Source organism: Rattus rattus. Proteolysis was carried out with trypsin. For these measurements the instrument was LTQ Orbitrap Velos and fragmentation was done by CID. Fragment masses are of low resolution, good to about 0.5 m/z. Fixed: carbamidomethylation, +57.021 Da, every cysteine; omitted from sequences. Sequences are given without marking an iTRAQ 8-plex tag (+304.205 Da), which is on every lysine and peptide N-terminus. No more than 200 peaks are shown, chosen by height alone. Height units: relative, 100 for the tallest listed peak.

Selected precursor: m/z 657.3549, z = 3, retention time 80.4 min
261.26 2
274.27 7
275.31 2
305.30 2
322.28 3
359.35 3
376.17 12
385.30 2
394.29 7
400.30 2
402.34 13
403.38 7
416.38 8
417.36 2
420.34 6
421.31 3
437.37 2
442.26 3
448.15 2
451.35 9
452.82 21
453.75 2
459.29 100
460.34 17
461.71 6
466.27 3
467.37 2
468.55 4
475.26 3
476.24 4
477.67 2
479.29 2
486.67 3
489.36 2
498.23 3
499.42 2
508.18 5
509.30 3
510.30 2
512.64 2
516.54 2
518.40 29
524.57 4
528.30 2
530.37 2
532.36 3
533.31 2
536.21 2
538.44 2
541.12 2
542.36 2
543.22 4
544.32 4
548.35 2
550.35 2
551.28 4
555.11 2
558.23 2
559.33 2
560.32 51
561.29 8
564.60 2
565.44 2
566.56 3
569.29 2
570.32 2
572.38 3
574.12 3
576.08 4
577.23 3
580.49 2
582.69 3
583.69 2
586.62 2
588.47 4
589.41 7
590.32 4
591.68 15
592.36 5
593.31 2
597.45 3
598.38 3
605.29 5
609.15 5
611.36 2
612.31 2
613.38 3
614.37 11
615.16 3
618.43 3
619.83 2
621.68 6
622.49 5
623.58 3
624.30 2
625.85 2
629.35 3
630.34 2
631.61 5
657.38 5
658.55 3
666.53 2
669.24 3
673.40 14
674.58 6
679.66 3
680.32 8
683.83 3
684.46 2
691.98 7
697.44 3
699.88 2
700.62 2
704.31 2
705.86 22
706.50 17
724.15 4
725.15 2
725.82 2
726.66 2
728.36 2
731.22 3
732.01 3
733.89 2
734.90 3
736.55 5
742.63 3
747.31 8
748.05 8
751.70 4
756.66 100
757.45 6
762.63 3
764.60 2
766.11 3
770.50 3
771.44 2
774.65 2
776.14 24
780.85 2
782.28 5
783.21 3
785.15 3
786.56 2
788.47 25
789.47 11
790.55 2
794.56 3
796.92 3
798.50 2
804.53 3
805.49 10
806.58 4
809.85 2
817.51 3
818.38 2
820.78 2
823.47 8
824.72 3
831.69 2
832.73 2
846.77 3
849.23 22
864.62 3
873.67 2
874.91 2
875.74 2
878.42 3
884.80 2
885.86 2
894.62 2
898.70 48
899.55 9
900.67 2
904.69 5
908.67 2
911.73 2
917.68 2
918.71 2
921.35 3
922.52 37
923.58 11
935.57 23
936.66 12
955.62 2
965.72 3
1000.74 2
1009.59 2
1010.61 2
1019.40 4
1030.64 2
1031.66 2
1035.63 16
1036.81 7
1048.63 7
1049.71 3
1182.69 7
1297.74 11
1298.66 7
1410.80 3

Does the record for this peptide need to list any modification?
Modifications to report: none.

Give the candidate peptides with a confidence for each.
DTQSSVLFDITGQVR, high

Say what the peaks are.
ion	m/z
y2 +VR	274.27
y3 +Q	402.34
y4 +G	459.29
y5 +T	560.32
y6 +I	673.40
y7 +D	788.47
y8 +F	935.57
y9 +L	1048.63
b1 +D	420.34
b5	823.47
b6 +V	922.52
b7 +L	1035.63
b7²⁺	518.40
b8 +F	1182.69
b8²⁺	591.68
b9 +D	1297.74
b10 +I	1410.80
b10²⁺	705.86
b11²⁺ +T	756.66
b13²⁺ +GQ	849.23
b14²⁺ +V	898.70
b5-H2O	805.49
y14²⁺ or b12-H2O²⁺	776.14
y4 iso1	460.34
y5 iso1	561.29
y6 iso1	674.58
y7 iso1	789.47
b5-H2O iso1	806.58
b6 iso1	923.58
y8 iso1	936.66
b7 iso1	1036.81
y9 iso1	1049.71
b9 iso1	1298.66

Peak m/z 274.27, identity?
The peak at m/z 274.27 is the ion y2, which here means the last 2 residues (VR), charge 1+.

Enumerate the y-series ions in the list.
y2, y3, y4, y5, y6, y7, y8 and y9.

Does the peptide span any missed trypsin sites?
No.